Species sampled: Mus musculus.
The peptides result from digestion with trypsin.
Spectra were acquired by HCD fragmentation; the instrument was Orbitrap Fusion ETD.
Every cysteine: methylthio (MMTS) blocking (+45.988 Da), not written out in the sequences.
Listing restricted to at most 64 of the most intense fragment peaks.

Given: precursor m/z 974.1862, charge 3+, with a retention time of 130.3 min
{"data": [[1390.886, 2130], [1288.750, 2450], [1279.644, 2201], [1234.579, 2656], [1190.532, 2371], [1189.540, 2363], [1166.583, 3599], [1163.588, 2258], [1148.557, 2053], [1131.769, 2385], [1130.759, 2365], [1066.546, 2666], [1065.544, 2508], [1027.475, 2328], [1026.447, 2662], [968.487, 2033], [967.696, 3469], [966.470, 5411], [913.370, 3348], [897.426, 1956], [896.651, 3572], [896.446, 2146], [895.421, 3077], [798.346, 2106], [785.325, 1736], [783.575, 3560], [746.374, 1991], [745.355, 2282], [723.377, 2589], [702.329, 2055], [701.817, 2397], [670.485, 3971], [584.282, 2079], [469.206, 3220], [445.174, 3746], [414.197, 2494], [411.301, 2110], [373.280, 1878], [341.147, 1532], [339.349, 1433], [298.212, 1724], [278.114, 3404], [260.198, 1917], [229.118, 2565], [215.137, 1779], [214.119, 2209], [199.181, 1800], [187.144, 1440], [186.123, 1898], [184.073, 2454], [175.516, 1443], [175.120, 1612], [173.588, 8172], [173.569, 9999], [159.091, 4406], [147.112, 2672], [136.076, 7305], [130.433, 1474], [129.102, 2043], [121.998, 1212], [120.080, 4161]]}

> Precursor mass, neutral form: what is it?
2919.537 Da [(m/z − 1.00728) × 3].

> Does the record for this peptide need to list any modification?
No modifications to list.

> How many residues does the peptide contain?
Residue count: 25.

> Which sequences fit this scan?
* WEEPDQQLYNVEATSYALLALLLLK | 0.99

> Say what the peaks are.
129.102 -> y1-H2O | 136.076 -> immonium Y | 147.112 -> y1 | 159.091 -> immonium W | 187.144 -> y3++ | 260.198 -> y2 | 298.212 -> internal ALL | 341.147 -> internal PDQ | 373.280 -> y3 | 411.301 -> internal LLAL | 414.197 -> internal NVEA | 445.174 -> b3 | 469.206 -> internal PDQQ | 670.485 -> y6 | 745.355 -> internal PDQQLY | 783.575 -> y7 | 785.325 -> b6 | 896.651 -> y8 | 913.370 -> b7 | 967.696 -> y9 | 1026.447 -> b8 | 1130.759 -> y10 | 1131.769 -> y10 isotope | 1189.540 -> b9

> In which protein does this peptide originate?
Complement C3 (C3, P01027), residues 1220 to 1244.

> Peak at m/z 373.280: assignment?
The ion observed at m/z 373.280 is y3. It represents the last 3 residues (LLK), charge 1+.